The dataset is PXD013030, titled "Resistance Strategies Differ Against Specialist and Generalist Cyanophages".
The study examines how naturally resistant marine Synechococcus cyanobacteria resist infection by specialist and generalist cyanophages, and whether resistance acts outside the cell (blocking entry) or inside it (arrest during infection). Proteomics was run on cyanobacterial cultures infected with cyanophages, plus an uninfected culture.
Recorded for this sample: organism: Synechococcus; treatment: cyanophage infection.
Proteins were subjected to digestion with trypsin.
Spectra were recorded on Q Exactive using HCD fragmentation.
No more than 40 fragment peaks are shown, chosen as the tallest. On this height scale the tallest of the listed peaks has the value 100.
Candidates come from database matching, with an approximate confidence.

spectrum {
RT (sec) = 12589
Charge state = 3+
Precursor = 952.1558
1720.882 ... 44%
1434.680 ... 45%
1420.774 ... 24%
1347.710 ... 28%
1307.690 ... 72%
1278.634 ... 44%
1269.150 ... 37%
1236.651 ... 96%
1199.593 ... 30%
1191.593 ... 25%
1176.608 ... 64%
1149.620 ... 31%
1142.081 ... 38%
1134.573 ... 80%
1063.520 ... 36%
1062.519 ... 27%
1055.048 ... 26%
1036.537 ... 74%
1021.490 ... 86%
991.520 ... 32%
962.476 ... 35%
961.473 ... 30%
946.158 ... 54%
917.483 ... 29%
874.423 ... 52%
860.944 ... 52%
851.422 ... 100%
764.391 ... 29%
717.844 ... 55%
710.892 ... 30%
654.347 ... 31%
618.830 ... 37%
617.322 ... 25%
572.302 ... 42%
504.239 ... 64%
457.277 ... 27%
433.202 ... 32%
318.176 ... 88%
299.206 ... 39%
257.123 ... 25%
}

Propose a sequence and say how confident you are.
* KAVSADSSGAFIGGGELASLK(cam)SFIADGNK | good

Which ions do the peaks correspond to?
b3 (299.206); y3 (318.176); y4 (433.202); b5 (457.277); y5 (504.239); b6 (572.302); y6 (617.322); y11++ (618.830); y12++ (654.347); y13++ (710.892); b16++ (717.844); y7 (764.391); y8 (851.422); y17++ (860.944); b10 (874.423); y18++ (917.483); parent-H2O+++ (946.158); b11 (1021.490); y9 (1036.537); y21++ (1055.048); b12 (1134.573); y23++ (1142.081); y10 (1149.620); b13 (1191.593); y24++ (1199.593); y11 (1236.651); b26++ (1269.150); y26++ (1278.634); y12 (1307.690); y13 (1420.774); b16 (1434.680); y17 (1720.882)

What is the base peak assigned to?
Identity of m/z 851.422: y8 - the last 8 residues (SFIADGNK), charge 1+.